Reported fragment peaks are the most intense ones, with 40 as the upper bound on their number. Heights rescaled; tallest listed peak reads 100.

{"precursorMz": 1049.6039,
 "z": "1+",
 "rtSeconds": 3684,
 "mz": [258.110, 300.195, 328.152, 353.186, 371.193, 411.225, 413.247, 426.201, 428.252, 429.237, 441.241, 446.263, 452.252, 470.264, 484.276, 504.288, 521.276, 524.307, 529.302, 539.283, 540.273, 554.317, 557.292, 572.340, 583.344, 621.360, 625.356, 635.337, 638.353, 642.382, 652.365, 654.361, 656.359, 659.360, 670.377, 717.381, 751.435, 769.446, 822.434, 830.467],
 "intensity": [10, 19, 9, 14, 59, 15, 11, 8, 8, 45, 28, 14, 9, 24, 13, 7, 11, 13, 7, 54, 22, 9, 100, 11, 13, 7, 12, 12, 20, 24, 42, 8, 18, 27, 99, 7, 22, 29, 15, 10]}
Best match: SVIEQIVYV 0.99
PTMs: none; Calculated monoisotopic mass: 1048.5805 Da; Precursor mass error: +15.4 ppm; Bond coverage: 5 of 8; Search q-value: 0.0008; Protein match: Nuclear factor NF-kappa-B p100 subunit (NFKB2, Q00653); Taxon: Homo sapiens; Precursor neutral mass: 1048.597 Da; Residues whose order the peaks leave open: S1-I3, Y8-V9
Interpreted peaks:
258.110: internal EQ
300.195: b3
353.186: internal IEQ-H2O
371.193: internal IEQ
411.225: b4-H2O
429.237: b4
470.264: internal VIEQ
484.276: internal IEQI
504.288: internal QIVY
529.302: a5
539.283: b5-H2O
540.273: b5-NH3
557.292: b5
621.360: y5
642.382: a6
652.365: b6-H2O
670.377: b6
751.435: b7-H2O
769.446: b7
Probably co-isolated: LLYPTEITV (1+), giving y6 659.360, b6 717.381, y7 822.434, b7 830.467

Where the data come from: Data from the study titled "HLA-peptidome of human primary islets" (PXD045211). The material is from Homo sapiens. Experimental condition: material: pancreatic islets; clinical group: non-diabetic donor; treatment: none (untreated); extract: HLA class I-bound peptides (W6/32 immunoprecipitation). Protease treatment was omitted before the peptides were measured. Acquired on timsTOF SCP.